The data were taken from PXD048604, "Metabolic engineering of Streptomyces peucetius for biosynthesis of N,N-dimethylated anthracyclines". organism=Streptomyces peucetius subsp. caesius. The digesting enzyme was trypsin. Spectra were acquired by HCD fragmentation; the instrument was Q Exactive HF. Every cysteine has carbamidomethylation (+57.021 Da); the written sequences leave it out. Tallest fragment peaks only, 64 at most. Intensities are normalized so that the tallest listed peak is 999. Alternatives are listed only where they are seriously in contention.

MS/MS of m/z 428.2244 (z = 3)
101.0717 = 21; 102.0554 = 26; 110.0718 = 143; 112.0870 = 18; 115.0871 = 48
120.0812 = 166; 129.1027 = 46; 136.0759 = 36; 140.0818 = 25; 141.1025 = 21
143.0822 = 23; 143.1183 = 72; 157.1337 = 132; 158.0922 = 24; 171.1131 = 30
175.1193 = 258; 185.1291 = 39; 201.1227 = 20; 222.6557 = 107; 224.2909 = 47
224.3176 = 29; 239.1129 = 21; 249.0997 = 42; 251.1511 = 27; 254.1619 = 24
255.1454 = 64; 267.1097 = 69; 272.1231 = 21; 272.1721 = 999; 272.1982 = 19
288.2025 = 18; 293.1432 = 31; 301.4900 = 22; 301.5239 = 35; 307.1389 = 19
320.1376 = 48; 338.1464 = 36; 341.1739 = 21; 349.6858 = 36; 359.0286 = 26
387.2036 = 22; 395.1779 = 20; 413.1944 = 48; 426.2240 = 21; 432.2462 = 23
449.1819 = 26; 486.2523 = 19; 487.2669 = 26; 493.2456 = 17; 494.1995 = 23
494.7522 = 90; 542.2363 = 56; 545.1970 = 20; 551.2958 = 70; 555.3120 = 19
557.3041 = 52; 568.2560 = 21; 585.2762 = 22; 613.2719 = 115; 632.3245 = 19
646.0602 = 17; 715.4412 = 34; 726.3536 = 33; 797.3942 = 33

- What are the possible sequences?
  FQHEAIAVDPR (99%)

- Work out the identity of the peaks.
  101.0717: immonium Q, 102.0554: immonium E, 110.0718: immonium H, 112.0870: immonium R-NH3, 120.0812: immonium F, 143.1183: int AV-CO, 157.1337: int AI-CO, 158.0922: y1-NH3, 171.1131: int AV, 175.1193: y1, 185.1291: int AI, 239.1129: int HE-CO, 249.0997: int HE-H2O, 254.1619: y2-H2O, 255.1454: y2-NH3, 267.1097: int HE, 272.1721: y2, 307.1389: b5^2, 320.1376: int HEA-H2O, 338.1464: int HEA, 387.2036: y3, 395.1779: b3-H2O, 413.1944: b3, 542.2363: b4, 557.3041: y5, 585.2762: a5, 613.2719: b5, 726.3536: b6, 797.3942: b7

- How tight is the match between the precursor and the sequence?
  theoretical_mz=428.2228; error=+3.7 ppm.

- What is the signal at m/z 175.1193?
  You are looking at y1 at m/z 175.1193, which corresponds to the last residue (R), charge 1+.

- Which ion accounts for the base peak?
  That's y2 at m/z 272.1721, in other words the last 2 residues (PR), charge 1+.